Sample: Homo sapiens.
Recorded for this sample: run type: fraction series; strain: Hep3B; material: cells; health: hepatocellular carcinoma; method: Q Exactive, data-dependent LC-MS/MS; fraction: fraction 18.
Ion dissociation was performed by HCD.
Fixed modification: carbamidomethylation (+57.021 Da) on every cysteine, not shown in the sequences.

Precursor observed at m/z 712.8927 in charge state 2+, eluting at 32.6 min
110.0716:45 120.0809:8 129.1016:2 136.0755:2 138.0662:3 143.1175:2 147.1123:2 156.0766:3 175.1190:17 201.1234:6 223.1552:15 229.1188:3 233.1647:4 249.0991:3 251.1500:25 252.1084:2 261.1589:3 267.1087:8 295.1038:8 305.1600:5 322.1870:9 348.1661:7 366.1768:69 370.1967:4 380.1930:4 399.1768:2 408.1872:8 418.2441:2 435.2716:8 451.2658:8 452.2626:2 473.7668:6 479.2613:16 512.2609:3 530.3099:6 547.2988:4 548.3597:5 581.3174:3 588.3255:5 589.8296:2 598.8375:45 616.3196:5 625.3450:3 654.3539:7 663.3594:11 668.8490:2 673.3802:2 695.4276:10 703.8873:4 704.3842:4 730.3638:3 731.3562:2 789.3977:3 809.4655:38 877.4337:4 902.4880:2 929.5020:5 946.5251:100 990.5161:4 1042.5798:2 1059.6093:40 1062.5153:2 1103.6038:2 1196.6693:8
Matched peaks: [(175.12, "y_1 +R"), (322.19, "y_2 +F"), (435.27, "y_3 +L"), (548.36, "y_4 +I"), (695.43, "y_5 +F"), (809.47, "y_6 +N"), (946.53, "y_7 +H"), (473.77, "y_7^2"), (1059.61, "y_8 +L"), (530.31, "y_8^2"), (1196.67, "y_9 +H"), (598.84, "y_9^2"), (663.36, "y_10^2 +E"), (229.12, "b_2 +VE"), (366.18, "b_3 +H"), (479.26, "b_4 +L"), (616.32, "b_5 +H"), (730.36, "b_6 +N"), (877.43, "b_7 +F"), (990.52, "b_8 +I"), (1103.60, "b_9 +L"), (305.16, "y_2-NH3"), (418.24, "y_3-NH3"), (929.50, "y_7-NH3"), (1042.58, "y_8-NH3"), (654.35, "y_10-H2O^2"), (348.17, "b_3-H2O"), (201.12, "a_2"), (451.27, "a_4"), (588.33, "a_5"), (703.89, "prec-H2O^2"), (704.38, "prec-NH3^2"), (223.16, "internal HL-CO"), (249.10, "internal EH-H2O"), (251.15, "internal HL"), (252.11, "internal HN"), (267.11, "internal EH"), (380.19, "internal EHL"), (399.18, "internal HNF"), (512.26, "internal LHNF"), (110.07, "imm. H"), (120.08, "imm. F")]
Ranking:
* VEHLHNFILFR | confident
PTMs: none | Chemical formula: C68H101N19O15 | Error: -1.1 ppm | Bond coverage: 10 of 10 | Precursor neutral mass: 1423.771 Da
Apparently also in the isolation window: FLTCINQPQFR, 2+, precursor 712.36. Ions: b_2 261.16, y_4 547.30, y_6 789.40, y_7 902.49, y_8 1062.52